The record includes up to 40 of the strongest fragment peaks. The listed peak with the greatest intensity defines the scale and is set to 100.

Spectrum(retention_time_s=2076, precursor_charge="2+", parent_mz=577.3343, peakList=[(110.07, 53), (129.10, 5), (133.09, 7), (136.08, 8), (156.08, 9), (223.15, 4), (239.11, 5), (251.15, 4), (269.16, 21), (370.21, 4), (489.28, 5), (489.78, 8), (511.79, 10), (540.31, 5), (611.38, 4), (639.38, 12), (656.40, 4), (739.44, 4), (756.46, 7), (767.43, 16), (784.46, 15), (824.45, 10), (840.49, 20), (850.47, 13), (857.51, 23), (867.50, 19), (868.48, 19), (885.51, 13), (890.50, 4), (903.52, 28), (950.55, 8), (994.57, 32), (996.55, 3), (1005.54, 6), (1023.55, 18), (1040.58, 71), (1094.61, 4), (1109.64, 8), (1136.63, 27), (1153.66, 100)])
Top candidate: RRMLVQTHL
Confidence in the match: 0.99
Modifications: none
Elemental formula: C49H88N18O12S
Mass error: -0.8 ppm
Matched intensity: 52%
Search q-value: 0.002
Species: Homo sapiens
Measured neutral mass: 1152.654 Da
Residues whose order the peaks leave open: R1-V5
Ions assigned: parent (1153.66), imm. H (110.07), a7 (857.51), y2 (269.16), b7-H2O (867.50), b7-NH3 (868.48), b6-NH3 (767.43), b6 (784.46), b7 (885.51), b5-NH3 (639.38), b8++ (511.79), a6 (756.46), b8-NH3 (1005.54), b4-NH3 (540.31), y2-H2O (251.15), y3 (370.21), b5 (656.40)

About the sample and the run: The material is from Homo sapiens. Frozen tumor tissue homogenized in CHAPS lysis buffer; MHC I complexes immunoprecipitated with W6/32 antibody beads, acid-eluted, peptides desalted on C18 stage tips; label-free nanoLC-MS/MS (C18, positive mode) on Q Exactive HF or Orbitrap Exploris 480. Sample details: material: lung tumor tissue; clinical group: non-small cell lung carcinoma; extract: MHC class I immunoprecipitation (W6/32), eluted peptides. The peptides were analyzed without enzymatic digestion.